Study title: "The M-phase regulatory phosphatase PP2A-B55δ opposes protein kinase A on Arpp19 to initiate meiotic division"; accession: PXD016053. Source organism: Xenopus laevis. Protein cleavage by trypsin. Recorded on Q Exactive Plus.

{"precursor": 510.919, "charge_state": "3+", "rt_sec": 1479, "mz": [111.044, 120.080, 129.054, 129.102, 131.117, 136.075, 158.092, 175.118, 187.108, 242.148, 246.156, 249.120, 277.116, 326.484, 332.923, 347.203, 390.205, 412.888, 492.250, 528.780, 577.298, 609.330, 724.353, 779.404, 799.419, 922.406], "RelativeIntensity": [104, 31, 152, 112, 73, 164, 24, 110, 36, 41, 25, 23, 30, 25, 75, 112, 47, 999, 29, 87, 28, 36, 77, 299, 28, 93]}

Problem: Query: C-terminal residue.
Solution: R, that is, arginine.

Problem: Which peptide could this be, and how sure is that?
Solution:
* TKFEATEDVYTAR (99%)

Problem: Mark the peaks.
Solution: 120.080 is F immonium, 136.075 is Y immonium, 158.092 is y1-NH3, 175.118 is y1, 246.156 is y2, 347.203 is y3, 492.250 is y4-H2O, 577.298 is b5, 609.330 is y5, 724.353 is y6, 922.406 is b8

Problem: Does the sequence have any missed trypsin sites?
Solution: 1 left uncut: after K2.

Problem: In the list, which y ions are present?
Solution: y1, y2, y3, y5 and y6.